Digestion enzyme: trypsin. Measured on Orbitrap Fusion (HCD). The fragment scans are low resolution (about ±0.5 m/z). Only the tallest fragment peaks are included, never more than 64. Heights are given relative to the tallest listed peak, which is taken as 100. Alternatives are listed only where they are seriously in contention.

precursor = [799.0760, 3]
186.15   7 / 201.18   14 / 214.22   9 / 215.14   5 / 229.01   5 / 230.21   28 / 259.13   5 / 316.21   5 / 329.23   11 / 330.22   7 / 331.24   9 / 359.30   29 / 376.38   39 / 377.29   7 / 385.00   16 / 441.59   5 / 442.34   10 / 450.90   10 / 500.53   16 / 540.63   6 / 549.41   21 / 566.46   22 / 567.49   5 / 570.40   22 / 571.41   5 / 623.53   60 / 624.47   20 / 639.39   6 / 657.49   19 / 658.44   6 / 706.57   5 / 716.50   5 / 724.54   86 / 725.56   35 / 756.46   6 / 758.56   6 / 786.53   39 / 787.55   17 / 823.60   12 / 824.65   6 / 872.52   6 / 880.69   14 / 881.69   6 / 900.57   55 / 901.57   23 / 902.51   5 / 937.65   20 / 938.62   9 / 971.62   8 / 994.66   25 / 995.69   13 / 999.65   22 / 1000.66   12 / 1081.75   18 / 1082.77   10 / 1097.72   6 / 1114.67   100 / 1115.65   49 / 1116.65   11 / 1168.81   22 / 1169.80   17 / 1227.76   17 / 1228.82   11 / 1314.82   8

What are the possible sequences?
[+229.1629]-EPNSENVDISSGGGVTGW[+3.9949]K[+229.1629] (strong, 90%)

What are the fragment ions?
359.30 [b1+]; 376.38 [y1+]; 377.29 [y1+ 13C]; 450.90 [b6++]; 500.53 [b7++]; 549.41 [y2-NH3+]; 566.46 [y2+]; 567.49 [y2+ 13C]; 570.40 [b3+]; 571.41 [b3+ 13C]; 623.53 [y3+]; 624.47 [y3+ 13C]; 639.39 [b4-H2O+]; 657.49 [b4+]; 658.44 [b4+ 13C]; 706.57 [y4-H2O+]; 724.54 [y4+]; 725.56 [y4+ 13C]; 786.53 [b5+]; 787.55 [b5+ 13C]; 823.60 [y5+]; 824.65 [y5+ 13C]; 872.52 [a6+]; 880.69 [y6+]; 881.69 [y6+ 13C]; 900.57 [b6+]; 901.57 [b6+ 13C]; 937.65 [y7+]; 938.62 [y7+ 13C]; 971.62 [a7+]; 994.66 [y8+]; 995.69 [y8+ 13C]; 999.65 [b7+]; 1000.66 [b7+ 13C]; 1081.75 [y9+]; 1082.77 [y9+ 13C]; 1097.72 [b8-NH3+]; 1114.67 [b8+]; 1115.65 [b8+ 13C]; 1168.81 [y10+]; 1169.80 [y10+ 13C]; 1227.76 [b9+]; 1228.82 [b9+ 13C]; 1314.82 [b10+]

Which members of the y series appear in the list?
y1, y2, y3, y4, y5, y6, y7, y8, y9 and y10.

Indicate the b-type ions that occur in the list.
b1, b3, b4, b5, b6, b7, b8, b9 and b10.

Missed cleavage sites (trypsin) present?
Zero missed sites.